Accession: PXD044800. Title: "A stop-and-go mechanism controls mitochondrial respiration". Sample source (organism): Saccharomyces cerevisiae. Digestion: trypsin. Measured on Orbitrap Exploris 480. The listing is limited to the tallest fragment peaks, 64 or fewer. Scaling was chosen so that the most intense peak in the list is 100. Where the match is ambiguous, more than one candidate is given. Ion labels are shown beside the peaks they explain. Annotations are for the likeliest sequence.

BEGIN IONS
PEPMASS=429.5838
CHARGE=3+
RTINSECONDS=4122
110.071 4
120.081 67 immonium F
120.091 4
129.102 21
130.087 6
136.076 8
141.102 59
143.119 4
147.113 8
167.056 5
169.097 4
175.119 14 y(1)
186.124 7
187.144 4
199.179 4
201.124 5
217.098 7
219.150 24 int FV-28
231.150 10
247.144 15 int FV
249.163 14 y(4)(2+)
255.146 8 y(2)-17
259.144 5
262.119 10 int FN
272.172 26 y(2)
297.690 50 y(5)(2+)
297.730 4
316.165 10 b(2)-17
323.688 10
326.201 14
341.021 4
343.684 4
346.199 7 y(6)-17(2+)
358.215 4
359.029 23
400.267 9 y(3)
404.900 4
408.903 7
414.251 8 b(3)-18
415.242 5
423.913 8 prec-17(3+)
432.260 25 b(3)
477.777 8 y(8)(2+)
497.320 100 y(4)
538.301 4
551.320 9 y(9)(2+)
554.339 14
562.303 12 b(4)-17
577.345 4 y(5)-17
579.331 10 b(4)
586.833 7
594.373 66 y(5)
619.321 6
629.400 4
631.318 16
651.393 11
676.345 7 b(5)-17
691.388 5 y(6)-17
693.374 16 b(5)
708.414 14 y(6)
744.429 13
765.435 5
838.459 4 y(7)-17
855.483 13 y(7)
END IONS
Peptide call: K(+57.02)FVFNPPKPR (50%); else (+57.02)-KFVFNPPKPR (40%)
Too few site-determining ions to place the modification firmly.
Source protein: Cytochrome c1, heme protein, mitochondrial (CYT1, P07143)
Taxon: Saccharomyces cerevisiae
Precursor neutral mass: 1285.730 Da